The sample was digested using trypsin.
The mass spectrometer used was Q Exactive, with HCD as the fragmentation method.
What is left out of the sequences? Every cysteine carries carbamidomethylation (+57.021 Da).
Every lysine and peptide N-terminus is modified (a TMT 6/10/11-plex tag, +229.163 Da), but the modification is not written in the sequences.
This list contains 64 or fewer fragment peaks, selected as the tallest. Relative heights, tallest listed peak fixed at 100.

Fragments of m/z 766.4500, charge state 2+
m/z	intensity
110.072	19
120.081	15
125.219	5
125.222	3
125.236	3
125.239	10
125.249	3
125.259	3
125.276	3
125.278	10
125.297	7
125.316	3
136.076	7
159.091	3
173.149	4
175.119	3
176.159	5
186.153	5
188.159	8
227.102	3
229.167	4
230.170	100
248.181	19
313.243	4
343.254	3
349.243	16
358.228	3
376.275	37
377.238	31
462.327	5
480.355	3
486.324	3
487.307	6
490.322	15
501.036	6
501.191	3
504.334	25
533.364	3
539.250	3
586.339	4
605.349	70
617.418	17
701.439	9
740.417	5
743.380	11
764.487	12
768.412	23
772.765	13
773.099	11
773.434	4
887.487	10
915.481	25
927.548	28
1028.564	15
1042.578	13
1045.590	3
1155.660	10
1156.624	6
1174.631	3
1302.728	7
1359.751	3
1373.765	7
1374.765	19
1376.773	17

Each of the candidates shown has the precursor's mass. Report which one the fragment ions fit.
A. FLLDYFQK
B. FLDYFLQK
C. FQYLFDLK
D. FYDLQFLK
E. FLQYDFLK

Choose B, FLDYFLQK.

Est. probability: 0.99
Fragment assignments:
120.081	Imm-F
136.076	Imm-Y
230.170	tag ion
349.243	a1
376.275	y1
377.238	b1
462.327	a2
486.324	y2-H2O
487.307	y2-NH3
490.322	b2
504.334	y2
539.250	internal LDYF
605.349	b3
617.418	y3
740.417	a4
764.487	y4
768.412	b4
887.487	a5
915.481	b5
927.548	y5
1028.564	b6
1042.578	y6
1155.660	y7
1156.624	b7